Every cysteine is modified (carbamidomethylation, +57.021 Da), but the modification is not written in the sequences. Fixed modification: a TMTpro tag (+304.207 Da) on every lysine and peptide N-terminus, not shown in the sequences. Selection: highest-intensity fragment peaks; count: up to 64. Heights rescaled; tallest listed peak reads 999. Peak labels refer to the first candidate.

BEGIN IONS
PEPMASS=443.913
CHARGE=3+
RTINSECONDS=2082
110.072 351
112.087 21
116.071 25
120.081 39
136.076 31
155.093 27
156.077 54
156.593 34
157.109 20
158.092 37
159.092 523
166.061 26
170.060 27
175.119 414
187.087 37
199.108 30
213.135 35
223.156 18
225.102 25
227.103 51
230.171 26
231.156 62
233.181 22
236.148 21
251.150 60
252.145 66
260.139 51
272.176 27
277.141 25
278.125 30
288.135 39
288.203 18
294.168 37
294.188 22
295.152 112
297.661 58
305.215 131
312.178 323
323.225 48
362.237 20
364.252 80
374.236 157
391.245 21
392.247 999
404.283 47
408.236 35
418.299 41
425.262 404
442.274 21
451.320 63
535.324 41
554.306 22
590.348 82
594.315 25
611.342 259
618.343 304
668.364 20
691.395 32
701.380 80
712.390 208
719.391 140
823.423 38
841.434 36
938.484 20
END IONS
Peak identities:
m/z 392.25: b1
m/z 159.09: immonium W
m/z 175.12: y1
m/z 425.26: y3
m/z 110.07: immonium H
m/z 312.18: y2
m/z 618.34: b3
m/z 611.34: y4
m/z 712.39: y5
m/z 719.39: b4
m/z 305.22: intact tag
m/z 295.15: y2-NH3
m/z 590.35: a3
m/z 364.25: a1
m/z 701.38: b4-H2O
m/z 251.15: internal-IH
m/z 297.66: y4-NH3^2
m/z 260.14: internal-TW-CO
m/z 227.10: internal-PE
m/z 288.14: internal-TW
m/z 823.42: y6-H2O
m/z 158.09: y1-NH3
m/z 294.17: y2-H2O
m/z 841.43: y6
m/z 213.14: y3^2
m/z 408.24: y3-NH3
m/z 156.59: y2^2
m/z 691.40: a4
m/z 199.11: internal-PE-CO
m/z 594.32: y4-NH3
m/z 112.09: immonium R-NH3
m/z 157.11: y1-H2O
m/z 938.48: y7
m/z 223.16: internal-IH-CO
First choice: SPETWIHR
Confidence in the match: 99%
Mods: only the fixed ones | Share of listed intensity explained: 82% | Bonds covered: 7 of 7 | Source protein: Protein prenyltransferase alpha subunit repeat-containing protein 1 (PTAR1, Q7Z6K3) | Taxon: Homo sapiens | Precursor neutral mass: 1328.717 Da | Stretches of unproven order: none

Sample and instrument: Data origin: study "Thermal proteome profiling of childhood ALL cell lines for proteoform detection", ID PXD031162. The sample analysed here came from Homo sapiens. Conditions of this sample: material: cells; health: childhood B cell precursor acute lymphoblastic leukemia; extract: soluble protein after heat treatment; fraction: 55. Protein cleavage by trypsin. Instrument: Q Exactive HF; fragmentation: HCD.